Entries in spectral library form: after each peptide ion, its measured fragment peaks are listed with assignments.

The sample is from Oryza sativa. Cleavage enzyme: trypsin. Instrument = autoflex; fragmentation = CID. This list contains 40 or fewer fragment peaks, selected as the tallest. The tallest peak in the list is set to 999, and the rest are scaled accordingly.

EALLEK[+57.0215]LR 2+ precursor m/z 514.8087
mz 201.0854 i 65 id b2 / mz 201.0928 i 28 / mz 202.0789 i 57 / mz 269.1739 i 26 / mz 288.2059 i 45 id y2 / mz 292.6789 i 23 id y4-H2O²⁺ / mz 296.1533 i 33 / mz 314.1765 i 115 id b3 / mz 358.7241 i 24 / mz 400.2551 i 35
mz 409.2600 i 137 / mz 415.2896 i 50 / mz 473.2963 i 33 / mz 473.3170 i 361 id y3 / mz 496.7996 i 40 / mz 497.9002 i 26 / mz 506.9533 i 26 / mz 542.3309 i 35 / mz 567.3348 i 25 / mz 584.3477 i 72 id y4-H2O
mz 602.3616 i 999 id y4 / mz 658.4283 i 23 / mz 670.3899 i 28 / mz 670.4219 i 72 / mz 698.4132 i 47 id y5-NH3 / mz 715.4062 i 104 / mz 715.4462 i 876 id y5 / mz 786.4831 i 24 / mz 827.4487 i 31 / mz 828.5105 i 65
mz 828.5286 i 485 id y6 / mz 828.5713 i 59 / mz 829.5036 i 79 / mz 830.3533 i 23 / mz 872.5228 i 31 / mz 899.5517 i 131 / mz 899.5746 i 50 id y7 / mz 965.5793 i 87 / mz 1010.5959 i 460 / mz 1028.6075 i 300 id prec
How sure: highly likely, 90%